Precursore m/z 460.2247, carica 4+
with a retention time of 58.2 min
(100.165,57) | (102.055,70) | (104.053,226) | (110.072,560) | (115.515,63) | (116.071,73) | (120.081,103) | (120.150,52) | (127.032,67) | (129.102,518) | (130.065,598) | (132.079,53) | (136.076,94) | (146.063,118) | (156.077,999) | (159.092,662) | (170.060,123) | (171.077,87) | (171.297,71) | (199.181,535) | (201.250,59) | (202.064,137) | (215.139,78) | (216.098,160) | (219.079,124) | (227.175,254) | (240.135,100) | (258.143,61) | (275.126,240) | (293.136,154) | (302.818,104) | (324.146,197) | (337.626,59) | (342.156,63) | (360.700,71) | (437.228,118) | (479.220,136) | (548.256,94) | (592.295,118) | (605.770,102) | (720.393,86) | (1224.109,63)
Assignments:
ion	m/z
y1 +H	156.077
y2 +H	293.136
y3 +W	479.220
y4 +I	592.295
y5 +K	720.393
y5++	360.700
y8++ +DME	548.256
y9++ +D	605.770
b2 +II	227.175
y2-H2O	275.126
a2	199.181
internal IT	215.139
internal TN	216.098
internal EK-H2O	240.135
internal EK	258.143
internal WH	324.146
internal IWH	437.228
imm E	102.055
imm M	104.053
imm H	110.072
imm W	159.092
Sequences that fit:
- IITNWDDMEKIWHH, probability 99%
Modified residues: none; Chemical formula: C84H120N22O23S; Mass error: +4.3 ppm; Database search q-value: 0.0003; From protein: Skeletal muscle alpha-actin (Q6TKP3); Position in protein: 77-90; Stretches of unproven order: T3-W5, D7-E9

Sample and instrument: Taxonomy: Siniperca chuatsi. The study profiles the peptidome of Chouguiyu, a traditional fermented mandarin fish, after 0, 4 and 8 days of fermentation, with three samples per time point. It aims to identify ACE inhibitory peptides, their precursor proteins, and the microbes whose proteases may form them. Sample details: material: fermented fish (Chouguiyu); treatment: spontaneous fermentation; time: 8 days fermentation; extract: peptide extract (0.01 M HCl, ethanol deproteinised). The experiment did not involve protease digestion of the sample. Acquisition details: instrument Q Exactive HF, fragmentation HCD.